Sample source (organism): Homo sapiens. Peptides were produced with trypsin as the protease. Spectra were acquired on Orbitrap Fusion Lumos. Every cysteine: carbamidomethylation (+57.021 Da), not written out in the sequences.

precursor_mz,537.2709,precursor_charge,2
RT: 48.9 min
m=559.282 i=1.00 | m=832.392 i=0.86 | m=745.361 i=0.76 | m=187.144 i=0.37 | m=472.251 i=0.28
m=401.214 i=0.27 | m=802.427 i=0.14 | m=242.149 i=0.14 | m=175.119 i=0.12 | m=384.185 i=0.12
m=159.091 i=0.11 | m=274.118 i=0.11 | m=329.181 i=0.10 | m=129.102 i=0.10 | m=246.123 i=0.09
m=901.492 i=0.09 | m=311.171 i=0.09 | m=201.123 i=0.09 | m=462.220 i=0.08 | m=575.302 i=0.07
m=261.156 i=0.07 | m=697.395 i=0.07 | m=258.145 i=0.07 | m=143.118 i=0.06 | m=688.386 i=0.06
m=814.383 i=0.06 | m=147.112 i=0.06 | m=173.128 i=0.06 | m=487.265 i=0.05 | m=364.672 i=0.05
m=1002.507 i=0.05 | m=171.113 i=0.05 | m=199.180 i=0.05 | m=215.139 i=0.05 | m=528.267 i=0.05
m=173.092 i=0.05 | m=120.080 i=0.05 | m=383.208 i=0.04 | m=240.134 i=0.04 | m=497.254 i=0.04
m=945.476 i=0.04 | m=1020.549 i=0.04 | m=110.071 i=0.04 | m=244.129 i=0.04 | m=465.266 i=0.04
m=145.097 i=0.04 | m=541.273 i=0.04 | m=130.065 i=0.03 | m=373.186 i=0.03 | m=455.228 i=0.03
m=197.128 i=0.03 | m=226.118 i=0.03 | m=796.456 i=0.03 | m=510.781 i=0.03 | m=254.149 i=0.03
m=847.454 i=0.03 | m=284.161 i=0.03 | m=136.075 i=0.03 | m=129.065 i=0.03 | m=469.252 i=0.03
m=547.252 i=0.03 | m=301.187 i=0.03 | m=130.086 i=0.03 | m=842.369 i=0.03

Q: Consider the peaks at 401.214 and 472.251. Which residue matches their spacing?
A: The match is alanine (A): gap 71.037, residue mass 71.037.

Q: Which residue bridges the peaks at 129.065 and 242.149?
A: The residue mass of leucine or isoleucine (L/I) is 113.084, which matches the gap of 113.084.

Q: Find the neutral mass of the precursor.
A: 1072.527 Da, found by subtracting 1.00728 from the m/z and multiplying the difference by 2.

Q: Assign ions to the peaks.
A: y1 +R = 175.12, y3 +PE = 401.21, y4 +A = 472.25, y5 +S = 559.28, y6 +W = 745.36, y6^2 = 373.19, y7 +S = 832.39, y8 +L = 945.48, y9 +G = 1002.51, b2 +AG = 129.07, b3 +L = 242.15, b4 +S = 329.18, y3-17 = 384.19, y4-17 = 455.23, y5-18 = 541.27, y6-17^2 = 364.67, y7-18 = 814.38, b4-18 = 311.17, b5-18 = 497.25, a4 = 301.19, precursor-18^2 = 528.27, GL-28 internal = 143.12, GL internal = 171.11, LS-28 internal = 173.13, LS internal = 201.12, GLS-18 internal = 240.13, SW-28 internal = 246.12, GLS internal = 258.15, SW internal = 274.12, imm(W) = 159.09

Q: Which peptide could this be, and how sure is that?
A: AGLSWSAPER (0.99)
Likely interfering peptide: ATVNLLGEEK, charge 2, m/z 537.29; its peaks: y1 = 147.11, b2 = 173.09, y4 = 462.22, y5 = 575.30, y6 = 688.39, y7 = 802.43, y8 = 901.49